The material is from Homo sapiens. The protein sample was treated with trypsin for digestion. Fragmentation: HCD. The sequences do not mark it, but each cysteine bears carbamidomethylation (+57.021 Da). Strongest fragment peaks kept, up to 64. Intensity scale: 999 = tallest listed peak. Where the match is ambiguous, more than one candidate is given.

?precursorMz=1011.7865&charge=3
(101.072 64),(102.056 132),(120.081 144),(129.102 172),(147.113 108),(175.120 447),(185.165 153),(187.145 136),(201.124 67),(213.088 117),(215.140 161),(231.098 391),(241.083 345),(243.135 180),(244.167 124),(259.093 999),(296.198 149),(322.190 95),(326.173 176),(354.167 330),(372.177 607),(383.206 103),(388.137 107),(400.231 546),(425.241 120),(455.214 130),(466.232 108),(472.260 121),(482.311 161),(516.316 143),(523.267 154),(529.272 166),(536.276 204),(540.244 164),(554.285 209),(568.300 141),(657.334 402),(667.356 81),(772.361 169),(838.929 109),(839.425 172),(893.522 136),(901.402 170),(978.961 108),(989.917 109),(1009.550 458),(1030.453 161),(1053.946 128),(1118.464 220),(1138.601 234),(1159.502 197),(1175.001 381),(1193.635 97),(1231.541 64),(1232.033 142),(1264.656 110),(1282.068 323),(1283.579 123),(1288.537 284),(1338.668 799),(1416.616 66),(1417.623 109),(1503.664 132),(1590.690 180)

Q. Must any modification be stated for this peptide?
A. No, nothing to report.

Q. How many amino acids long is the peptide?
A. 25 amino acid residues.

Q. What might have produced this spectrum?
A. EELVTILEEEEESSKEEEEDQEPQR (0.99)

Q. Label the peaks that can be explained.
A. b2 259.093, b3 372.177, y3 400.231, y1 175.120, y5 657.334, a2 231.098, y19++ 1175.001, b2-H2O 241.083, b3-H2O 354.167, y21++ 1282.068, y10 1288.537, y18++ 1118.464, b5-H2O 554.285, y9 1159.502, y13 1590.690, internal EL 243.135, y7 901.402, y6 772.361, y4 529.272, y8 1030.453, internal TI 215.140, y20++ iso1 1232.033, internal TI-CO 187.145, a1 102.056, y12 1503.664, y17++ 1053.946, y11 iso1 1417.623, internal EEE 388.137, y3-NH3 383.206, internal VT 201.124, y11 1416.616, y20++ 1231.541, Imm-Q 101.072